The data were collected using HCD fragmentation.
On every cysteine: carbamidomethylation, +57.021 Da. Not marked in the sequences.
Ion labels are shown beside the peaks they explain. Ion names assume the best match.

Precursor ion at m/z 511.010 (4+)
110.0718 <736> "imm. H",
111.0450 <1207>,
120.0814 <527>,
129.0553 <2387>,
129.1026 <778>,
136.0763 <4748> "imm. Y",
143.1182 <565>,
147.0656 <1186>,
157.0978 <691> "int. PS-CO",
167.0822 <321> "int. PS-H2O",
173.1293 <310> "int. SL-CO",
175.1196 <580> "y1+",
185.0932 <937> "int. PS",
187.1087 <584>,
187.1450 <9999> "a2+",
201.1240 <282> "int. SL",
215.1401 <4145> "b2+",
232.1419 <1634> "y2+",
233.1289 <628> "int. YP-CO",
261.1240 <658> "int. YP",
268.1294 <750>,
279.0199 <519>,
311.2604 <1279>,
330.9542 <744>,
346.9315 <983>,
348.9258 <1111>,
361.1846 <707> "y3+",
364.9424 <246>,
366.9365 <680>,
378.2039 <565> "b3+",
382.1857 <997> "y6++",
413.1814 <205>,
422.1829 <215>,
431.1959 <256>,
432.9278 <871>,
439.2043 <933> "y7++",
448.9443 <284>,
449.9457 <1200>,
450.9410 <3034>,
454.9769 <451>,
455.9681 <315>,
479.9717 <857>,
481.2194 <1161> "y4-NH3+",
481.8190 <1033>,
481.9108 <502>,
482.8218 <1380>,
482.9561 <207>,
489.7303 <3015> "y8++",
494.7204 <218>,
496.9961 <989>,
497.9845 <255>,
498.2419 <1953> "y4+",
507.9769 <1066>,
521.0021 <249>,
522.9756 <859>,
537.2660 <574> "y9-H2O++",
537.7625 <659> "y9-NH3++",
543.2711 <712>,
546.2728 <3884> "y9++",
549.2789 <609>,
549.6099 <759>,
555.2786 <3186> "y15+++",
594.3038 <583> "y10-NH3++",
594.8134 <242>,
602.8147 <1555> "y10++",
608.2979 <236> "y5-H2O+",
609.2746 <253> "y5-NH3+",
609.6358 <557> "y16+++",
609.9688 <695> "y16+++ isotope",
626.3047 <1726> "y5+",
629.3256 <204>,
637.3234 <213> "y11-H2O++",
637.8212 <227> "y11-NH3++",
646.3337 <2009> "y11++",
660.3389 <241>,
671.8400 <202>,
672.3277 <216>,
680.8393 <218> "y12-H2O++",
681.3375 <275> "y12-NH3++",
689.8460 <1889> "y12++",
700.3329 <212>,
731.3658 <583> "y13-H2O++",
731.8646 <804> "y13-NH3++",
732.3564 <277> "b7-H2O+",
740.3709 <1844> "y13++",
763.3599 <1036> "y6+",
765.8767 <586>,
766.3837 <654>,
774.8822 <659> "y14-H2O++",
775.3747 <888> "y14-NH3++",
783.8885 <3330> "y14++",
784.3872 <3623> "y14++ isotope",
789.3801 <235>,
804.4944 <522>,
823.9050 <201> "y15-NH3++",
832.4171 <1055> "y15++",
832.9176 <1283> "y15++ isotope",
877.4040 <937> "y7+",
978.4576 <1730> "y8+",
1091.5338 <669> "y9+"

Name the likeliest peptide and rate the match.
TLYPSTSSLLTNHQHEGR
Confidence: 99%